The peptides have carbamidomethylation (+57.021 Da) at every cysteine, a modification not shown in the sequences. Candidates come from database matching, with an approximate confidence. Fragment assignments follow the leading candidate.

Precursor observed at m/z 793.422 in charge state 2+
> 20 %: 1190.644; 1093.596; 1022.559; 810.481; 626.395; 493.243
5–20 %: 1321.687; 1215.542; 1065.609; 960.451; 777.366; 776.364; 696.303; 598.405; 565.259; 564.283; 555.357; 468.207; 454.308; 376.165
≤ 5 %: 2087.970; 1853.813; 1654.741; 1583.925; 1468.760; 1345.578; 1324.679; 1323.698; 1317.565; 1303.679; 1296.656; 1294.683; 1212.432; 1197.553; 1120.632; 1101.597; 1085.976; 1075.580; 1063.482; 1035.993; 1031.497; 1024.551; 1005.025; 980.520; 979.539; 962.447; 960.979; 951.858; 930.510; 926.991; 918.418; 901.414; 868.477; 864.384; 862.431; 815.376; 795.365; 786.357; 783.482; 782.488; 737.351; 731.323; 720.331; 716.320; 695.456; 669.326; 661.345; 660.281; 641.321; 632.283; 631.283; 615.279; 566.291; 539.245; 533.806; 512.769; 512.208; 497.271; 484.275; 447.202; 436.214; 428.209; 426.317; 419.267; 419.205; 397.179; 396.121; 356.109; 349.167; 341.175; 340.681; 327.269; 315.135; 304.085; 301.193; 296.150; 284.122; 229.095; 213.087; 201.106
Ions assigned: int. PD 213.09 | int. PDA 284.12 | int. PMF 376.17 | a4 426.32 | int. APMF 447.20 | b4 454.31 | int. PSPDA 468.21 | y4 493.24 | b5 555.36 | y5 564.28 | int. PSPDAP 565.26 | a6 598.41 | b6 626.40 | b13++ 661.35 | y7 776.36 | a8 782.49 | b8 810.48 | y9 960.45 | b10 1022.56 | y10 1031.50 | b11-H2O 1075.58 | b11 1093.60 | b12 1190.64 | b13-H2O 1303.68 | b13 1321.69 | b14 1468.76
Best candidate: RVVVTAPSPDAPMFV (prob. 99%)
Modifications: none | Elemental formula: C72H116N18O20S | Intensity explained: 71% | Bonds covered: 9 of 14 | Precursor neutral mass: 1584.829 Da | Order not fixed by the main ion series: R1-V4, P7-S8, P9-D10

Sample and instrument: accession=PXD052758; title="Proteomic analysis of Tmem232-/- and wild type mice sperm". organism=Mus musculus. The sample: material: sperm from caudal epididymis; time: 8 weeks old; multiplexed genotypes: Tmem232 knockout and wild type. Protein digestion was performed with trypsin. Measurements were performed with timsTOF Pro as the instrument. Peaks come from MaxQuant's processed lists, in which most multiply charged fragments are given as 1+.